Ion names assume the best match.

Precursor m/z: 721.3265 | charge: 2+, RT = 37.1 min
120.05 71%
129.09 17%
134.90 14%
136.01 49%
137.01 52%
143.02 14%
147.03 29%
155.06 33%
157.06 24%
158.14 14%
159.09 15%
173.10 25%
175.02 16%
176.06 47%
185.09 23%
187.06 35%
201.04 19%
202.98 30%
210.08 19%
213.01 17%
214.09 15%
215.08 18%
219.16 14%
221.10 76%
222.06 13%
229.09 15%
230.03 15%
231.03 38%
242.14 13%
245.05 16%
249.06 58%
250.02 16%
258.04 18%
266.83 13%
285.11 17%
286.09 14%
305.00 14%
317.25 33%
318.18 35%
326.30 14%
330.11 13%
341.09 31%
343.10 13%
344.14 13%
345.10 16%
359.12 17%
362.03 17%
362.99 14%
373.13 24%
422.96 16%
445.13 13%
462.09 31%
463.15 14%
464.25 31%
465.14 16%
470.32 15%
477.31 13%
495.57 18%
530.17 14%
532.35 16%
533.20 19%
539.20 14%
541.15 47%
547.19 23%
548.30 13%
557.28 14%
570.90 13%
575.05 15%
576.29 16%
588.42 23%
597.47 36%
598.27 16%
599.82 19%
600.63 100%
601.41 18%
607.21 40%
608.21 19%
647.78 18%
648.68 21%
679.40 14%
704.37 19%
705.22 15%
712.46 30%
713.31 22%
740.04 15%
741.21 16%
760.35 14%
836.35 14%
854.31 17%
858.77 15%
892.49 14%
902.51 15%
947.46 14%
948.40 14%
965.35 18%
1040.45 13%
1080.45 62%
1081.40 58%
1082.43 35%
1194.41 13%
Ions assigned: 155.06: y1; 341.09: y2; 470.32: y3; 607.21: y4; 836.35: y6; 965.35: y7; 1080.45: y8; 541.15: y8^2; 597.47: y9^2; 647.78: y10^2; 249.06: b2; 477.31: b4; 137.01: y1-H2O; 231.03: b2-H2O; 221.10: a2; 362.03: b3 or y5^2; 712.46: precursor-H2O^2; 159.09: imm W; 608.21: y4 M+1
Suggested sequence: FTIDENDHEWK(+8)
Match confidence: 0.99
Error: -1.2 ppm; Share of listed intensity explained: 27%; Cleavages seen: 9 of 10; Source protein: 27S pre-rRNA (guanosine(2922)-2'-O)-methyltransferase (SPB1, P25582); Location: 278-288

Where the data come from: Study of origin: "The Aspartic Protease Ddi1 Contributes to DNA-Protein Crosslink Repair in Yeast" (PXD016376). Organism of origin: Saccharomyces cerevisiae. Conditions of this sample: material: chromatin fraction. Proteins were cut into peptides with trypsin. Setup: Orbitrap Fusion, HCD. Expect fragment mass errors of up to 0.5 m/z.